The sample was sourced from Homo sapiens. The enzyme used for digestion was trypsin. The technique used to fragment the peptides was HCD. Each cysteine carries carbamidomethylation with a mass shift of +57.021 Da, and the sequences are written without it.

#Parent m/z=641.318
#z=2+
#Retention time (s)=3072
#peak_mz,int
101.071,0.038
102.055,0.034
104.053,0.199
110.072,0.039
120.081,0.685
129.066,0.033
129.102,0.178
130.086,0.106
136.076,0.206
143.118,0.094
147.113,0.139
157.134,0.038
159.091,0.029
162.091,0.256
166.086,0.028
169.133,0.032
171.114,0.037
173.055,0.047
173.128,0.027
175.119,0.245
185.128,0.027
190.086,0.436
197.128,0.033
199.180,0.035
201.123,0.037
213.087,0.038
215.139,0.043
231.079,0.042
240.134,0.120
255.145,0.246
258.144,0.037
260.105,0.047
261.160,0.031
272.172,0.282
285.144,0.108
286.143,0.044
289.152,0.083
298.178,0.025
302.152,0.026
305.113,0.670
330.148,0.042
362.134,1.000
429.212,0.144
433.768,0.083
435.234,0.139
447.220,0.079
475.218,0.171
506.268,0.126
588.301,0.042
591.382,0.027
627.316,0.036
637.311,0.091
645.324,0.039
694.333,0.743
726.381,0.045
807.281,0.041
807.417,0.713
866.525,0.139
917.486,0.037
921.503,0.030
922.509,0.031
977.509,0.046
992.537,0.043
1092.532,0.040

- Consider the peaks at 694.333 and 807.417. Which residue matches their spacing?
  For a gap of 113.084, the match is leucine or isoleucine (L/I), with residue mass 113.084.

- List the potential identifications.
  #1 [Acetyl]-FDGILGMAYPR | 0.99

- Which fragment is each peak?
  imm. M	104.053
imm. F	120.081
imm. Y	136.076
internal GI-CO	143.118
a1	162.091
internal GI	171.114
internal DG	173.055
y1	175.119
b1	190.086
y2-NH3	255.145
internal GMA	260.105
y2	272.172
internal LGM	302.152
b2	305.113
b3	362.134
y3	435.234
a4	447.220
b4	475.218
y4	506.268
b5	588.301
b6-H2O	627.316
y5	637.311
b6	645.324
y6	694.333
y7	807.417

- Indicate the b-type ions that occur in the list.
  b1, b2, b3, b4, b5 and b6.

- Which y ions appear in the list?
  y1, y2, y3, y4, y5, y6 and y7.

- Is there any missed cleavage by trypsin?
  No.

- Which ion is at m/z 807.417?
  m/z 807.417 represents y7, namely the last 7 residues (LGMAYPR), charge 1+.